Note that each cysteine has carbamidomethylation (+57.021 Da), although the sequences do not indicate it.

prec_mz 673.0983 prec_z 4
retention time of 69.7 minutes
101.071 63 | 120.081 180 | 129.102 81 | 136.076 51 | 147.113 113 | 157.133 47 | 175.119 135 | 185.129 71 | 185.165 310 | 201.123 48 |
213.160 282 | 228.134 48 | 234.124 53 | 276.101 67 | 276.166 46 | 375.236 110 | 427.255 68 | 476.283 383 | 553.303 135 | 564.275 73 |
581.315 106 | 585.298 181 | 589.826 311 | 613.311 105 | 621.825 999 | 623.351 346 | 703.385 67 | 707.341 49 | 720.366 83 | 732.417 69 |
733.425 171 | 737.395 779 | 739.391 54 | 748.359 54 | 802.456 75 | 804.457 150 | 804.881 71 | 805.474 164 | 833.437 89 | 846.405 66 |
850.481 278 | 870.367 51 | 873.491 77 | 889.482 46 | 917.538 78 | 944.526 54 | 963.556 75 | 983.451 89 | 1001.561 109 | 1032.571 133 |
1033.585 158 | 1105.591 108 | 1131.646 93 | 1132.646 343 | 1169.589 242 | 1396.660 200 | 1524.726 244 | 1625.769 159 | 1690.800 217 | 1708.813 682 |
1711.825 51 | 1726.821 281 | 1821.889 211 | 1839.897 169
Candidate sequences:
#1 LANPHYKPEM[+15.9949]QAQTTLINFTVTR, 0.99
Mods: oxidation on M10; Molecular formula: C119H189N33O36S; Bond coverage: 12 of 22; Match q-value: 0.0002; Measured neutral mass: 2688.364 Da
Fragment assignments:
101.071  Q immonium
120.081  F immonium
136.076  Y immonium
157.133  a2
175.119  y1
185.129  b2
201.123  internal TV
228.134  internal IN
276.101  internal M[+15.9949]Q
276.166  y2
375.236  y3
476.283  y4
623.351  y5
720.366  y6-NH3
737.395  y6
804.881  b14-NH3++
833.437  y7-NH3
850.481  y7
963.556  y8
1396.660  b12
1524.726  b13
1625.769  b14
1708.813  b15-H2O
1726.821  b15
1821.889  b16-H2O
1839.897  b16

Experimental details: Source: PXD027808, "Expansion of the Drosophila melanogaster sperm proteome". Species sampled: Drosophila melanogaster. Experimental condition: strain: w1118; material: sperm from seminal vesicles; time: 7 days old; medium: cornmeal medium. The protease here was trypsin. Instrument = Q Exactive.